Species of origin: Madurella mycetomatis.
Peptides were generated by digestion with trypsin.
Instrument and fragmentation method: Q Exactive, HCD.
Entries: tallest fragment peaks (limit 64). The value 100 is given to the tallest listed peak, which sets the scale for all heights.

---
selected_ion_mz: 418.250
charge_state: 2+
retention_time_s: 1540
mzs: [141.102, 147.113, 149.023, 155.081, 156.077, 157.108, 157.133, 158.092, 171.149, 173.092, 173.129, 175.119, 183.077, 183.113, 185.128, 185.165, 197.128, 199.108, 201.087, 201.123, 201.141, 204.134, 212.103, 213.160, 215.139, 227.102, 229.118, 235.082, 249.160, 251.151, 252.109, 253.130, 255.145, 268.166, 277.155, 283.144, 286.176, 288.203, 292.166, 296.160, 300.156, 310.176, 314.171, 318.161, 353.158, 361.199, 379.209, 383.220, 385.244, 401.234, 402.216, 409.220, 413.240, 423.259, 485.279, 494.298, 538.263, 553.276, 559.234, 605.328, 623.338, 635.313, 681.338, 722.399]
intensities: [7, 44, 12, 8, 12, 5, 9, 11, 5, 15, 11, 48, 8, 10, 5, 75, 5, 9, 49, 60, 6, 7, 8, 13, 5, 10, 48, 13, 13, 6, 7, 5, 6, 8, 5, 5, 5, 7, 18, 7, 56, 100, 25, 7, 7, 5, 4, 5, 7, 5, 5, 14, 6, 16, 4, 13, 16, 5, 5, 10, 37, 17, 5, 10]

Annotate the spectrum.
147.113 y1 +K
310.176 y2 +Y
423.259 y3 +I
494.298 y4 +A
623.338 y5 +E
213.160 b2 +IV
413.240 b4 +EA
292.166 y2-H2O
605.328 y5-H2O
185.165 a2
385.244 a4
296.160 internal EAI-H2O
300.156 internal VEA
314.171 internal EAI

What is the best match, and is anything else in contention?
IVEAIYK - confident

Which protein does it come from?
Calcium-binding protein NCS-1 (MMYC01_204856, A0A175W577), residues 125 to 131.